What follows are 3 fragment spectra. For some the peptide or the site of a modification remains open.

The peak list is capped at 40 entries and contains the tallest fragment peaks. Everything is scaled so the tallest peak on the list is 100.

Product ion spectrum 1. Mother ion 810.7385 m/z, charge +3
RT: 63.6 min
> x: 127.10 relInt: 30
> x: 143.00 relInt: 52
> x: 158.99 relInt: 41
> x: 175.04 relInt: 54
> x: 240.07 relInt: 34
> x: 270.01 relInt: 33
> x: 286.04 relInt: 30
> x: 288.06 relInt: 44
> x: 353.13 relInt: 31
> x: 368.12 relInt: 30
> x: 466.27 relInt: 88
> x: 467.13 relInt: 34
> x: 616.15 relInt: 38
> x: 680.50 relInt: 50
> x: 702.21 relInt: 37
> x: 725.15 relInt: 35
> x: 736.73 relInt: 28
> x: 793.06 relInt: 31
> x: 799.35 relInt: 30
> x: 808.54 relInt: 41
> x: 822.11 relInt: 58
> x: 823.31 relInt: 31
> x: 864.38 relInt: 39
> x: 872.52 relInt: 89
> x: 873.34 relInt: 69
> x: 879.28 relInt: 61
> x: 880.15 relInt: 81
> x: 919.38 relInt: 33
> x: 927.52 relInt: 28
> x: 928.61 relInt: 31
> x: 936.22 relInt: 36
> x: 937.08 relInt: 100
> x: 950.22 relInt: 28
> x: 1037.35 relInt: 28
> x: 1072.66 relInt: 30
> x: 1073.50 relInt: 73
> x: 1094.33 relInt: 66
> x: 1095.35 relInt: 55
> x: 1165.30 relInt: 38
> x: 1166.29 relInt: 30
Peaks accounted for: 175.04 (y(1) +R), 466.27 (y(4) +PPP), 616.15 (y(10)++), 680.50 (y(11)++ +Q), 808.54 (y(13)++ +QQ), 872.52 (y(14)++ +Q), 1073.50 (y(17)++ +SWQ), 286.04 (b(3) +GLN[+0.9840]), 927.52 (y(15)-H2O++), 143.00 (a(2)), 158.99 (imm W), 467.13 (y(4) isotope)
Candidate: GLN[+0.9840]SWQQQQQQQQQPRPPPR, probability 60% or GLNSWQ[+0.9840]QQQQQQQQPRPPPR, probability 15% or GLNSWQQ[+0.9840]QQQQQQQPRPPPR, probability 5%
The peaks do not settle the modification site.

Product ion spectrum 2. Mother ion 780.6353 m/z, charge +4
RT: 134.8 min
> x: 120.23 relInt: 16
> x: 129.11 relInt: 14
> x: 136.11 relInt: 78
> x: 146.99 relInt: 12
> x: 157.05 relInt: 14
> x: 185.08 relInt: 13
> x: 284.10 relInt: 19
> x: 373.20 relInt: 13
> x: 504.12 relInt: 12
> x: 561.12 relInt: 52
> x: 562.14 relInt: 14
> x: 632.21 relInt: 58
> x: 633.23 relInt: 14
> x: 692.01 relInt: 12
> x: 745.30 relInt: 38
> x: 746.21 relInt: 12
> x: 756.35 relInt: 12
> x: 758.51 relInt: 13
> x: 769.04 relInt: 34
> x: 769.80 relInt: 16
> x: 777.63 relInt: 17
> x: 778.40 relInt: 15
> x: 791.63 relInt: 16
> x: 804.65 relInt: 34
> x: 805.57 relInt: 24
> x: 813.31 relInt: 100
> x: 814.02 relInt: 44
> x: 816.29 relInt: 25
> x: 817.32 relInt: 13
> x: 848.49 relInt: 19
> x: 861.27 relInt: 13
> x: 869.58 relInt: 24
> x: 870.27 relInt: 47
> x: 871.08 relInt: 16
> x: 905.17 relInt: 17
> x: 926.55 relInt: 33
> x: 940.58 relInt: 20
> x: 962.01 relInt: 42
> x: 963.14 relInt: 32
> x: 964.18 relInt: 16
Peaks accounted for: 146.99 (y(1) +K), 504.12 (y(4) +NQD), 561.12 (y(5) +G), 632.21 (y(6) +A), 745.30 (y(7) +L), 373.20 (y(7)++), 816.29 (y(8) +A), 940.58 (y(26)+++), 777.63 (b(14)++), 813.31 (b(15)++ +A), 870.27 (b(16)++ +L), 926.55 (b(17)++ +L), 962.01 (b(18)++ +A), 284.10 (b(3)-NH3), 861.27 (b(16)-NH3++ or b(16)-H2O++), 136.11 (imm Y), 562.14 (y(5) isotope), 633.23 (y(6) isotope), 746.21 (y(7) isotope), 817.32 (y(8) isotope)
Candidate: TAQEGDHGSHVYTK[+43.0058]ALLAYAFALAGNQDK, probability 85%
Matched intensity: 61%
Bonds covered: 12 of 28
Protein match: Alpha-2-macroglobulin (A2M, P01023)
Position in protein: 1134-1162

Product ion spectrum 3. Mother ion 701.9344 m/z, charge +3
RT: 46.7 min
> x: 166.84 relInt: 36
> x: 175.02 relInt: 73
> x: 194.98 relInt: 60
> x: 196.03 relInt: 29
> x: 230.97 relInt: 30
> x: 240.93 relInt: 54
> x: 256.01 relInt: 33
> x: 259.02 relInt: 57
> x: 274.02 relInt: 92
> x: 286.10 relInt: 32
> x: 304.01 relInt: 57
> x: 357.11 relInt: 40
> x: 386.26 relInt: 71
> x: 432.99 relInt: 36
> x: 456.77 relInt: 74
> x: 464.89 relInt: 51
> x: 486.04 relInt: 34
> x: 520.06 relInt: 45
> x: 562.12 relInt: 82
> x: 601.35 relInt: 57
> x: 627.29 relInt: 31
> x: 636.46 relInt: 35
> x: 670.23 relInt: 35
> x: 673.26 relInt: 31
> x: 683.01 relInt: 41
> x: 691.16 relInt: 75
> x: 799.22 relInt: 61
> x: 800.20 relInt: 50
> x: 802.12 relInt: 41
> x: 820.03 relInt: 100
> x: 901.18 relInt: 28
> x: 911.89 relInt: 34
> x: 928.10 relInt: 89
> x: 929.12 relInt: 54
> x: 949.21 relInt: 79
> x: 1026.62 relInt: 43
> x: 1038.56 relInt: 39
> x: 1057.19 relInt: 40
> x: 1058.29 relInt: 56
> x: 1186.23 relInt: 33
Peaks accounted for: 175.02 (y(1) +R), 304.01 (y(2) +E), 432.99 (y(3) +E), 562.12 (y(4) +E), 691.16 (y(5) +E), 949.21 (y(7) +EE), 256.01 (b(2) +RV), 357.11 (b(3) +T), 486.04 (b(4) +E), 901.18 (b(14)++), 670.23 (b(6)-H3PO4), 799.22 (b(7)-H3PO4), 464.89 (b(8)-H3PO4++)
Candidate: RVTEDS[+79.9663]EEEEEEEEER, probability 95%
Matched intensity: 34%
Bonds covered: 9 of 15
Protein match: Fibulin-2 (FBLN2, P98095)
Position in protein: 272-287

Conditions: The origin of the sample is Homo sapiens. Sample conditions: run type: fraction series; material: subcutaneous adipose tissue; fraction: gel slice 1. Proteolytic enzyme: trypsin. Instrument for these spectra: Orbitrap Fusion Lumos. Expect fragment mass errors of up to 0.5 m/z.